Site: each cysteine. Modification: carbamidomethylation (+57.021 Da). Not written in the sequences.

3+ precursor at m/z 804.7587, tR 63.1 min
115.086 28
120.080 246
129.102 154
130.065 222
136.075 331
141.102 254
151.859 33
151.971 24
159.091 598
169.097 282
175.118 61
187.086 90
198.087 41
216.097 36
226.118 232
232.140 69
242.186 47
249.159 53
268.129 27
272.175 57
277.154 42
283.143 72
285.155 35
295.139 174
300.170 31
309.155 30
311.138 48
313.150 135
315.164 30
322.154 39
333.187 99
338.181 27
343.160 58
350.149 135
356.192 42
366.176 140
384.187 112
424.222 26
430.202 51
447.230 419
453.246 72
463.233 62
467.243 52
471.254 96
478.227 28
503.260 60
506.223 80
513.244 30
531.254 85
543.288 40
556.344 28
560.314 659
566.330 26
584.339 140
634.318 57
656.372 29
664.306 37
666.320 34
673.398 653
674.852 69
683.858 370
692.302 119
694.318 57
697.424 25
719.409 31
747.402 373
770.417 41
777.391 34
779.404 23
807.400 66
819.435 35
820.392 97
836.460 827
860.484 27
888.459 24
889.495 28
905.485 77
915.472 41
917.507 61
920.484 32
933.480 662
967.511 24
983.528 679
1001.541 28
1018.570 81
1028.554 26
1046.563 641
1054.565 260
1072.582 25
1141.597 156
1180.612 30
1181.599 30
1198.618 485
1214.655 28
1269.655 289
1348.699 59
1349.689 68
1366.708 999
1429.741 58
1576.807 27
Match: LKGGDIYWIPAGSAFYLLNTGR (near certain)
Formula: C114H170N28O30 | Monoisotopic mass: 2411.2638 Da | Precursor mass error: -3.9 ppm | Bonds covered: 18 of 21 | Neutral mass: 2411.254 Da | Residues the ladder does not order: L1-K2, G3-D5
Peak identities: {"1366.708": "y13", "836.460": "y7", "983.528": "y8", "933.480": "b8", "560.314": "y5", "673.398": "y6", "1046.563": "b9", "159.091": "immonium W", "1198.618": "y11", "447.230": "y4", "747.402": "b7", "683.858": "y13^2", "136.075": "immonium Y", "1269.655": "y12", "169.097": "internal PA", "1054.565": "y9", "141.102": "b3-H2O^2", "120.080": "immonium F", "226.118": "internal PAG", "1141.597": "y10", "584.339": "b6", "313.150": "internal PAGS", "350.149": "internal YW", "384.187": "internal PAGSA", "333.187": "y3", "471.254": "b5", "531.254": "internal PAGSAF", "1018.570": "a9", "905.485": "a8", "283.143": "internal FY-CO", "453.246": "b5-H2O", "232.140": "y2", "674.852": "y13-H2O^2", "1349.689": "y13-NH3", "463.233": "internal IYW", "175.118": "y1", "1348.699": "y13-H2O", "343.160": "internal GGDI", "1429.741": "b14", "272.175": "internal WI-CO", "249.159": "internal IY-CO", "467.243": "b8^2", "430.202": "y4-NH3", "311.138": "internal FY", "242.186": "b2", "277.154": "internal IY", "915.472": "b8-H2O", "198.087": "internal NT-H2O", "543.288": "y5-NH3", "322.154": "internal YW-CO", "216.097": "internal NT", "819.435": "y7-NH3", "300.170": "internal WI", "719.409": "a7", "1181.599": "y11-NH3", "1180.612": "y11-H2O", "656.372": "y6-NH3", "556.344": "a6", "1214.655": "b11", "1576.807": "b15", "424.222": "internal FYL", "1028.554": "b9-H2O", "566.330": "b6-H2O"}

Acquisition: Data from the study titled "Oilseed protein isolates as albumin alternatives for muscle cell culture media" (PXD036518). Alkaline extraction (pH 12.5), acid precipitation (pH 4.5), resolubilization at pH 7.2, 3 kDa ultrafiltration; DTT/IAA, S-trap trypsin digestion; nanoLC C18 100-min gradient, Orbitrap Exploris 480 DDA. Sample details: organism: Brassica napus; material: rapeseed protein isolate; extract: alkaline extraction, acid precipitation, soluble at pH 7.2, ultrafiltration 3 kDa. Digestion was done with trypsin. For these measurements the instrument was Orbitrap Exploris 480 and fragmentation was done by HCD.